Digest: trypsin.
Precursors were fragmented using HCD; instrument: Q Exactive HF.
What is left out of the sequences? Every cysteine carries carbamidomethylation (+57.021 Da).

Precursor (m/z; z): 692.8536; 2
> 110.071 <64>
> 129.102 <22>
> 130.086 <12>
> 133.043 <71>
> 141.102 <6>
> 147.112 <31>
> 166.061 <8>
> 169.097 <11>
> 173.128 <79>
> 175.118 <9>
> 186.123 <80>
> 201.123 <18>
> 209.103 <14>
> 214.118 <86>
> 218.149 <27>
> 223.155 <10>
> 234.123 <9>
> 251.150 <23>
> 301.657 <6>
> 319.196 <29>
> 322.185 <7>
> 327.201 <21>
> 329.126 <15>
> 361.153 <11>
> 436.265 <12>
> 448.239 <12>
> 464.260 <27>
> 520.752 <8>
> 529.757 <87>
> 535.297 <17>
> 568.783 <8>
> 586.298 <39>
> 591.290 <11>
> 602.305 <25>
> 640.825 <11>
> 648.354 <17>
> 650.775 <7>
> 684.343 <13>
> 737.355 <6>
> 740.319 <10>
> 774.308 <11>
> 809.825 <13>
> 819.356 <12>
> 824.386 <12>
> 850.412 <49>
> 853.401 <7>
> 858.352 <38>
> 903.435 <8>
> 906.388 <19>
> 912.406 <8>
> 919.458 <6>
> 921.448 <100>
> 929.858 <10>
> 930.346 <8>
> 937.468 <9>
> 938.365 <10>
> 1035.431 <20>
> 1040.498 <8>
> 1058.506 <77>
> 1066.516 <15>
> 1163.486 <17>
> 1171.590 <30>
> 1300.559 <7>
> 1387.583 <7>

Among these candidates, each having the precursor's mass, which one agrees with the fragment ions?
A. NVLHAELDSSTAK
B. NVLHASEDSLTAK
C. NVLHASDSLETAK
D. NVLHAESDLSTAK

Choice C, NVLHASDSLETAK. Matched b and y fragment ions: 14 for A, 14 for B, 19 for C and 14 for D.

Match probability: 99%
What each peak is:
110.071	imm H
129.102	y1-H2O
130.086	y1-NH3
147.112	y1
186.123	a2
201.123	y2-NH3
209.103	int. HA
214.118	b2
218.149	y2
223.155	int. LH-CO
251.150	int. LH
319.196	y3
322.185	int. LHA
327.201	b3
436.265	a4
448.239	y4
464.260	b4
520.752	y10-H2O++
529.757	y10++
535.297	b5
586.298	y11++
648.354	y6
684.343	precursor-NH3++
737.355	b7
824.386	b8
850.412	y8
903.435	y9-H2O
919.458	b9-H2O
921.448	y9
937.468	b9
1040.498	y10-H2O
1058.506	y10
1066.516	b10
1171.590	y11